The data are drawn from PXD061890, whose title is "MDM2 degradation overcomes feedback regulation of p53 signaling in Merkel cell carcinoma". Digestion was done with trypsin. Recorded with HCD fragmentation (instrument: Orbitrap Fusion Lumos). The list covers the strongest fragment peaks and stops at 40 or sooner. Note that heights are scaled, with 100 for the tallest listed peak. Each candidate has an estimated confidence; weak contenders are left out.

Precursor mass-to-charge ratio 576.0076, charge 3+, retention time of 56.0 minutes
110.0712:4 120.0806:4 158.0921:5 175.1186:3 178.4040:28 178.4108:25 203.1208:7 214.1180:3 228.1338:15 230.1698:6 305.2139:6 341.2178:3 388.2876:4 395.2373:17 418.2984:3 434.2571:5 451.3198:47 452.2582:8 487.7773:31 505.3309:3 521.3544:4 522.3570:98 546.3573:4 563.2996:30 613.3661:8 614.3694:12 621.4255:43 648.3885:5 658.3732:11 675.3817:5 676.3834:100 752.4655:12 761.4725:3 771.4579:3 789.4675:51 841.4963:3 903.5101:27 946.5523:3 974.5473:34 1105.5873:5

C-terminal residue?
That is lysine (K).

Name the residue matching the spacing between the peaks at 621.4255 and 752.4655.
The residue mass of methionine (M) is 131.0405, which matches the gap of 131.0400.

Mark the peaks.
- y(1), 451.3198
- y(2), 522.3570
- y(3), 621.4255
- y(4), 752.4655
- b(1), 434.2571
- b(2), 563.2996
- b(3), 676.3834
- b(4), 789.4675
- b(5), 903.5101
- b(6), 974.5473
- b(7), 1105.5873
- y(2)-17, 505.3309
- b(3)-18, 658.3732
- b(4)-18, 771.4579
- a(3), 648.3885
- a(4), 761.4725
- a(6), 946.5523
- internal LN, 228.1338
- internal LLN, 341.2178
- whole tag, 305.2139

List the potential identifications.
[+304.2071]-EELLNAMVAK[+304.2071]
Posterior probability: 99%

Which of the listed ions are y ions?
y1, y2, y3 and y4.

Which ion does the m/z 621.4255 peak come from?
Peak m/z 621.4255 -> y(3): the last 3 residues (VAK), charge 1+.